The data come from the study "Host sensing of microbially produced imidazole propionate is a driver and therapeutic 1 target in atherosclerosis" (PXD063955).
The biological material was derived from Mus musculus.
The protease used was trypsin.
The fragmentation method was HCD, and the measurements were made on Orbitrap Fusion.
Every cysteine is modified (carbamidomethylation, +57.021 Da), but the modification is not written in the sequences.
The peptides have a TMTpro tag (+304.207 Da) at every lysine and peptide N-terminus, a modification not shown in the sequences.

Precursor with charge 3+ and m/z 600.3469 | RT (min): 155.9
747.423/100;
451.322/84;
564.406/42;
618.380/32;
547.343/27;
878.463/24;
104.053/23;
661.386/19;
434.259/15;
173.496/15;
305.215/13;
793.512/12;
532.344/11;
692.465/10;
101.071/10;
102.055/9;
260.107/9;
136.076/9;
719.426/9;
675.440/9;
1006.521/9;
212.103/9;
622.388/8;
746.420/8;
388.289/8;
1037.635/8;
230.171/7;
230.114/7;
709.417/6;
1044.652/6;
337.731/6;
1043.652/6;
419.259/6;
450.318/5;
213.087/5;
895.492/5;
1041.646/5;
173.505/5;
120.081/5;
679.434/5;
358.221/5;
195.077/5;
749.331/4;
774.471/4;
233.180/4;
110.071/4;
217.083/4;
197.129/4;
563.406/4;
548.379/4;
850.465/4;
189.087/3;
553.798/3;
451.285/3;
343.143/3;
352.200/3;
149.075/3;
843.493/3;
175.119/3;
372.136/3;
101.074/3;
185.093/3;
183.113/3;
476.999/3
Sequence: ELAEMQTQLK [secure]
Modified residues: only the fixed ones | Molecular formula: C66[13C]14H137N15[15N]4O24S | Matched intensity: 66% | Bonds covered: 9 of 9 | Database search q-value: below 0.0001 | Protein match: Cingulin-like protein 1 (Cgnl1, Q6AW69) | Order not shown by the fragments: none
Peak annotations:
451.32 y1+
564.41 y2+
692.47 y3+
793.51 y4+
434.26 b1+
547.34 b2+
618.38 b3+
747.42 b4+
878.46 b5+
1006.52 b6+
675.44 y3-NH3+
719.43 a4+
850.47 a5+
212.10 internal QT-H2O
230.11 internal QT
260.11 internal MQ
101.07 imm Q
102.06 imm E
104.05 imm M
305.22 whole tag